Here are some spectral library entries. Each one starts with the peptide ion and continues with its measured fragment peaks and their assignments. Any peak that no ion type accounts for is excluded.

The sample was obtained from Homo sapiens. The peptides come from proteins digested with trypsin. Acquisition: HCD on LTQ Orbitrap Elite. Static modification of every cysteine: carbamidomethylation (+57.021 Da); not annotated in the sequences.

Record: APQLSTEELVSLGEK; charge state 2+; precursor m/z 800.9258
129.102 (I=253) <y1-H2O>
130.086 (I=120) <y1-NH3>
141.102 (I=397) <a2>
147.113 (I=185) <y1>
169.097 (I=253) <b2>
279.144 (I=138) <b3-H2O>
297.154 (I=357) <b3>
333.176 (I=242) <y3>
339.203 (I=255) <internal PQL>
382.242 (I=144) <a4>
410.238 (I=239) <b4>
446.258 (I=212) <y4>
497.269 (I=97) <b5>
533.292 (I=663) <y5>
632.355 (I=285) <y6>
707.873 (I=191) <y13-H2O²⁺>
745.442 (I=307) <y7>
756.890 (I=134) <y14-NH3²⁺>
765.406 (I=430) <y14²⁺>
874.479 (I=198) <y8>
1003.525 (I=213) <y9>
1104.573 (I=400) <y10>
1191.607 (I=999) <y11>
1304.696 (I=588) <y12>
1432.748 (I=193) <y13>
Posterior probability: 99%